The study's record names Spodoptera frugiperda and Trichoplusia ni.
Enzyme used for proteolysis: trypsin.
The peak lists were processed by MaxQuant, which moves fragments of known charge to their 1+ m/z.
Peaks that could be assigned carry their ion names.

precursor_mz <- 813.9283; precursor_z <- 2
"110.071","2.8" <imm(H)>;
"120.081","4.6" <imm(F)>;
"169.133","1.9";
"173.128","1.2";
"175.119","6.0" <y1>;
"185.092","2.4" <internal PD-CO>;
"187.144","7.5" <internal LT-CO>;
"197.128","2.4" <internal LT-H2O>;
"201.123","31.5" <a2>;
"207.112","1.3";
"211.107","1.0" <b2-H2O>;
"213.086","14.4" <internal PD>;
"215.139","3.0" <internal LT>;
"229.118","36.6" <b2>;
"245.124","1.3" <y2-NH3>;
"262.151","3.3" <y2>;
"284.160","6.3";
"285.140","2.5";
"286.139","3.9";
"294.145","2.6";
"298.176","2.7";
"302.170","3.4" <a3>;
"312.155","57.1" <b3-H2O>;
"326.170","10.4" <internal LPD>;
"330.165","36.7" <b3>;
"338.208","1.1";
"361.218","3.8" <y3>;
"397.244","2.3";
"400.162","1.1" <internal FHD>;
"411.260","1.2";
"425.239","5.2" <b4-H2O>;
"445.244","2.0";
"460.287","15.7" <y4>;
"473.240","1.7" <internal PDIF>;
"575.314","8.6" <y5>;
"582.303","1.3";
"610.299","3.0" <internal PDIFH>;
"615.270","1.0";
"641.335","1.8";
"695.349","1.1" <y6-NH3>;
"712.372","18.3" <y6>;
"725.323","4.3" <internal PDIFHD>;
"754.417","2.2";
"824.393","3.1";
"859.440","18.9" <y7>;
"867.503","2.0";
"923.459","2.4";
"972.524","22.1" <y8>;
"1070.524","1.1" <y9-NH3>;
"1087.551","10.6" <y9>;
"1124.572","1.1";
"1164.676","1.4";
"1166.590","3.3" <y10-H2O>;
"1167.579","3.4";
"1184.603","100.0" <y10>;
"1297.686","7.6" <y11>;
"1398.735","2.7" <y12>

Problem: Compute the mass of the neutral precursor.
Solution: Neutral mass: 1625.842 Da; formula: (m/z − 1.00728) × 2.

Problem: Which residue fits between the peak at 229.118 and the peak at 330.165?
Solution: Peak-to-peak difference 101.047; matches threonine (T), residue mass 101.048.

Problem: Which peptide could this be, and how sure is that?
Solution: DLTLPDIFHDVVSR
Certainty: firm

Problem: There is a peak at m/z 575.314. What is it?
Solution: That peak, m/z 575.314, is y5: the last 5 residues (DVVSR), charge 1+.

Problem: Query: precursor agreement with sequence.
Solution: Using the theoretical m/z of 813.9279, one obtains an error of +0.4 ppm.

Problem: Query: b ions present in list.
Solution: b2 and b3.

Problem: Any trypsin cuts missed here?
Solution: Zero missed sites.